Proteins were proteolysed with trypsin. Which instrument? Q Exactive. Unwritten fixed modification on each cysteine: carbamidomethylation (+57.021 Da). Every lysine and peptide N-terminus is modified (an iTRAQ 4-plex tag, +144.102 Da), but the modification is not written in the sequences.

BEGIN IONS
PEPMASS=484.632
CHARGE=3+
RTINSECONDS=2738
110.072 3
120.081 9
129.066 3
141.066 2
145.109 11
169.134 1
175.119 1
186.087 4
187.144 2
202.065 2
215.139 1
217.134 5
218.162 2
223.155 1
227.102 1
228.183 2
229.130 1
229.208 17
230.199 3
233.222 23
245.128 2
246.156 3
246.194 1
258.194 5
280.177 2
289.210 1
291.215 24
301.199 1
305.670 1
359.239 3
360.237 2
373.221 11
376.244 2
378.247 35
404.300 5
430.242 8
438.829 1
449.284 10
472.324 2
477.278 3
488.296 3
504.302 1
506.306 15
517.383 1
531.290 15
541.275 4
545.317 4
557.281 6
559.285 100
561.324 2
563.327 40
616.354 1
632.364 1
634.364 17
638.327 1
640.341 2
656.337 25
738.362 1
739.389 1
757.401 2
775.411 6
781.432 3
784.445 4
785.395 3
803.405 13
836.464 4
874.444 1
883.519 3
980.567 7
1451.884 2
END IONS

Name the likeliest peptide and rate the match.
1. LTITKDNSK (98%)

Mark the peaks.
y1+ (291.215), y2+ (378.247), y6+ (980.567), b1+ (258.194), b2+ (359.239), b3+ (472.324), y2-H2O+ (360.237), a1+ (230.199), prec+ (1451.884), intact tag (145.109)